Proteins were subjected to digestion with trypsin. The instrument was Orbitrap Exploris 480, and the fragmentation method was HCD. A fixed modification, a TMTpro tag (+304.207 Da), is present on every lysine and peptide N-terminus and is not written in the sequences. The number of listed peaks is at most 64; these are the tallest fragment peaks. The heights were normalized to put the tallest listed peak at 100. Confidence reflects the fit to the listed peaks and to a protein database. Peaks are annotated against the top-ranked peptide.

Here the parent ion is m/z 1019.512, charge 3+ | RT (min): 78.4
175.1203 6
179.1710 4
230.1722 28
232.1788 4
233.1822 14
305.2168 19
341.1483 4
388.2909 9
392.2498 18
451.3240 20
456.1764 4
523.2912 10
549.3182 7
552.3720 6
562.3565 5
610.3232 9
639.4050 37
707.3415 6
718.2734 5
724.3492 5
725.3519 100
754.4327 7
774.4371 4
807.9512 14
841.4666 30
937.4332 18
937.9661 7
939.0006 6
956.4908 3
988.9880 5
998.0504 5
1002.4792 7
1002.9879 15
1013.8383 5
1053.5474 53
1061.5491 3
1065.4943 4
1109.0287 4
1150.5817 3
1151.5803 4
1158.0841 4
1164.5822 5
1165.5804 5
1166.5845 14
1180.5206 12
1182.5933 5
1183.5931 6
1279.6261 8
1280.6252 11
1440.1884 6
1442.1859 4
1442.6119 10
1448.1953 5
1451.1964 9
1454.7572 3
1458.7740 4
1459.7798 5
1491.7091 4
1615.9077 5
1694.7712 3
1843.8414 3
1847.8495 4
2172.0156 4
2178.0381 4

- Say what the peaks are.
  b4 (725.3519); y7 (1053.5474); y3 (639.4050); y5 (841.4666); y1 (451.3240); cleaved tag (305.2168); b6 (937.4332); b1 (392.2498); b12++ M+1 (1002.9879); y9++ (807.9512); y15++ (1166.5845); b8 (1180.5206); b2 (523.2912); b10 (1442.6119); b3 (610.3232); y4 (754.4327); b11++ (937.9661); b12++ (1002.4792); y2 (552.3720); y11++ (939.0006); y8 M+1 (1183.5931); b4-H2O (707.3415); y8 (1182.5933); y8-H2O M+1 (1165.5804); p-NH3+++ (1013.8383); internal PDQDFD (718.2734); y8-H2O (1164.5822); internal KE (562.3565); b7 (1065.4943); internal PDQ (341.1483); internal DPDQ (456.1764); internal DKEP (774.4371); y6 (956.4908)

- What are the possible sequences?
  SMSDPDQDFDKEPDSDSTK
Conf.: 99%
Could also be: none